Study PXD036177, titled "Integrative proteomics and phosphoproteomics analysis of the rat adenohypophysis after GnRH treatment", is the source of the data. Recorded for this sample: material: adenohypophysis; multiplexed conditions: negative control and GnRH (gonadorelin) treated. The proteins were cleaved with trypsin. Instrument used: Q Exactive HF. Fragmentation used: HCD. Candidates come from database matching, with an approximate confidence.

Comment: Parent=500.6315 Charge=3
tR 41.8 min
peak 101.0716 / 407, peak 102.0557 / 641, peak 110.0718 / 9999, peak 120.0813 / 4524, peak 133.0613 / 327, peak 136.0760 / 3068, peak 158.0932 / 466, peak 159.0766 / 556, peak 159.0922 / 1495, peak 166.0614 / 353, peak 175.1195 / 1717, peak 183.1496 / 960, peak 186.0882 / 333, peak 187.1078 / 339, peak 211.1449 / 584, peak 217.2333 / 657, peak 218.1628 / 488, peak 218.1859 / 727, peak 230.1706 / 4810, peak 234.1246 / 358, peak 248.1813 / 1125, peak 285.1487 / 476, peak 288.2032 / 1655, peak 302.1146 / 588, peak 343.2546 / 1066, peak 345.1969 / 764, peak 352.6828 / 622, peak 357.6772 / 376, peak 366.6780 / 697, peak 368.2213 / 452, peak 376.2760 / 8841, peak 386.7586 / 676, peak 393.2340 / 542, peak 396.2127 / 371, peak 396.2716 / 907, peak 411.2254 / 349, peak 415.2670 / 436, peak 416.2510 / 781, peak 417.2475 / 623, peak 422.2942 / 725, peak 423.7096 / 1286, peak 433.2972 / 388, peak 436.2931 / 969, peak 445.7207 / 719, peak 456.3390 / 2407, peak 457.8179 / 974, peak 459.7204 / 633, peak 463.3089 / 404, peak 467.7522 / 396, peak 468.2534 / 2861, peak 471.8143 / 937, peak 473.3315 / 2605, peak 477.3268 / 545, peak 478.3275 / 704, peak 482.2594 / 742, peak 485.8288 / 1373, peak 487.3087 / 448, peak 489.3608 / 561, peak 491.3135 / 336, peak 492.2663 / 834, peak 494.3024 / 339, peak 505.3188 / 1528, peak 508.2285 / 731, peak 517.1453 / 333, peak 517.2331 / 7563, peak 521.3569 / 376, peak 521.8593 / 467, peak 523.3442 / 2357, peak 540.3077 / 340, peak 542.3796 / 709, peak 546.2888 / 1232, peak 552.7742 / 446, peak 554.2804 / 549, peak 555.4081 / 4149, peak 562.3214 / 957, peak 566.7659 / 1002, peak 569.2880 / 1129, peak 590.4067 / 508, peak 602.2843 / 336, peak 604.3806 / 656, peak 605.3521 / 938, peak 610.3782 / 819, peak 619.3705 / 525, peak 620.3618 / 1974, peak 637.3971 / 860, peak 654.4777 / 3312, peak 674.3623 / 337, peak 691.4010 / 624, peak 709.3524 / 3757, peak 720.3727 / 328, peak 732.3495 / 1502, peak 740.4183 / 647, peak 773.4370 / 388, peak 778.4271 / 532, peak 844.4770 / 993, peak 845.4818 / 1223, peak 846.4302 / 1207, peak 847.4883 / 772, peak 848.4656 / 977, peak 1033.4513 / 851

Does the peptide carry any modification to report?
Yes. To be listed: a TMT 6/10/11-plex tag on the N-terminus.

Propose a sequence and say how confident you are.
* [TMT6plex]-LLVVHYEELR [confident, 99%]

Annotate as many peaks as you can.
175.1195  y1+
288.2032  y2+
417.2475  y3+
546.2888  y4+
709.3524  y5+
423.7096  y6++
343.2546  b1+
456.3390  b2+
555.4081  b3+
654.4777  b4+
396.2716  b5++
158.0932  y1-NH3+
102.0557  imm(E)
110.0718  imm(H)
136.0760  imm(Y)
230.1706  tag ion

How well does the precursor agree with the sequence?
m/z calculated: 500.6310. Resulting error: +1.1 ppm.

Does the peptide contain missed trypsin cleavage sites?
There are none.

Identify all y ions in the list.
y1, y2, y3, y4, y5 and y6.